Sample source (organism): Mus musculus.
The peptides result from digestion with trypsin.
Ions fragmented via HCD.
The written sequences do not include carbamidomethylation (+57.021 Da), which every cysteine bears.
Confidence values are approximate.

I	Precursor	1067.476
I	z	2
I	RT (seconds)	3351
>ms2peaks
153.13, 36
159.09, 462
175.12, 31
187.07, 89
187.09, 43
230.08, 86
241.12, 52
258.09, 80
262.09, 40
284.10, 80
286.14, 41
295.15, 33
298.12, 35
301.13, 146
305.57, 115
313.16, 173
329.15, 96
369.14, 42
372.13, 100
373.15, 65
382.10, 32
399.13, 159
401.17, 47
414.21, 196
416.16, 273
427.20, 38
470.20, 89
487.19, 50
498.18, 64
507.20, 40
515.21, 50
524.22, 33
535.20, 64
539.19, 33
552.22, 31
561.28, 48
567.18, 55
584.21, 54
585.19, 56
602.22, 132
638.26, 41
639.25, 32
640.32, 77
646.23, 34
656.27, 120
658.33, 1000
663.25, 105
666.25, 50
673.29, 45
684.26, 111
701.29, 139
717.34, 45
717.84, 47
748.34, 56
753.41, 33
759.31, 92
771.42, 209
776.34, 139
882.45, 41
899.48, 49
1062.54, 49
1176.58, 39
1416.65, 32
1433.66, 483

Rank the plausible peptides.
  GEWNDVPCNYQLPFTCK[Label:13C(6)]	99%

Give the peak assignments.
  153.13 y(1)
  159.09 imm. W
  187.07 b(2)
  230.08 internal-ND
  258.09 internal-PC
  262.09 internal-TC
  295.15 y(2)-H2O
  301.13 internal-WN
  313.16 y(2)
  329.15 internal-NDV
  372.13 internal-PCN
  373.15 b(3)
  414.21 y(3)
  416.16 internal-WND
  487.19 b(4)
  535.20 internal-PCNY
  561.28 y(4)
  584.21 b(5)-H2O
  585.19 b(5)-NH3
  602.22 b(5)
  640.32 y(5)-H2O
  658.33 y(5)
  663.25 internal-PCNYQ
  673.29 a(6)
  684.26 b(6)-NH3
  701.29 b(6)
  717.34 y(11)^2
  717.84 y(11)^2+i
  753.41 y(6)-H2O
  771.42 y(6)
  776.34 internal-PCNYQL
  882.45 y(7)-NH3
  899.48 y(7)
  1062.54 y(8)
  1176.58 y(9)
  1416.65 y(11)-NH3
  1433.66 y(11)

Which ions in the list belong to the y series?
y1, y2, y3, y4, y5, y6, y7, y8, y9 and y11.

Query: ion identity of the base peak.
m/z 658.33 is y(5): the last 5 residues (PFTCK), charge 1+.

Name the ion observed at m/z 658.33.
The peak at m/z 658.33 belongs to y(5), i.e. the last 5 residues (PFTCK), charge 1+.